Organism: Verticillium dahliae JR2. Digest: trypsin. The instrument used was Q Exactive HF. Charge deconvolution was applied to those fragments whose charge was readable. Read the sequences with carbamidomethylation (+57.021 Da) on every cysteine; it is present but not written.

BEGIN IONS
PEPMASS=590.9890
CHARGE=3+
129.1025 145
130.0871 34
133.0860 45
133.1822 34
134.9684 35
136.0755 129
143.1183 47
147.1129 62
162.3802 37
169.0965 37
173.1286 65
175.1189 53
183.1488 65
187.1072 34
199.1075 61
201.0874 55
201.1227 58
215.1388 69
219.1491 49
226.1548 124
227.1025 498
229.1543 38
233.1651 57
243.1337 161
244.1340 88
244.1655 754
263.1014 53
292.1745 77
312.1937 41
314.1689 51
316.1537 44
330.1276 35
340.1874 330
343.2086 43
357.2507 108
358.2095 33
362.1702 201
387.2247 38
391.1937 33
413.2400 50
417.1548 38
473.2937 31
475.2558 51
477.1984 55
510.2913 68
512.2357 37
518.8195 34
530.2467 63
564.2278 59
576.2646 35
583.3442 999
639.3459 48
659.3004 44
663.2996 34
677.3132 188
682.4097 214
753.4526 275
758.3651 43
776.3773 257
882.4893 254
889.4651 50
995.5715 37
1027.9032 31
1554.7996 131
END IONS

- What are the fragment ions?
  147.1129 (y1), 244.1655 (y2), 357.2507 (y3), 583.3442 (y5), 292.1745 (y5 2+), 682.4097 (y6), 753.4526 (y7), 882.4893 (y8), 995.5715 (y9), 201.1227 (b2), 316.1537 (b3), 530.2467 (b5), 677.3132 (b6), 776.3773 (b7), 889.4651 (b8), 129.1025 (y1-H2O), 130.0871 (y1-NH3), 226.1548 (y2-H2O), 512.2357 (b5-H2O), 659.3004 (b6-H2O), 758.3651 (b7-H2O), 173.1286 (a2), 199.1075 (int. PE-CO), 201.0874 (int. EA), 215.1388 (int. IE-CO), 227.1025 (int. PE), 243.1337 (int. IE), 263.1014 (int. DF), 314.1689 (int. IEA), 330.1276 (int. DVD), 340.1874 (int. PEI), 362.1702 (int. VDF), 413.2400 (int. VIEA), 475.2558 (int. DFVI), 477.1984 (int. DVDF)

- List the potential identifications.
  LSDVDFVIEAVPEIPK [very strong, 99%]

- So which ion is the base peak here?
  m/z 583.3442 is labelled y5, which refers to the last 5 residues (PEIPK), charge 1+.

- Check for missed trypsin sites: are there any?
  There are none.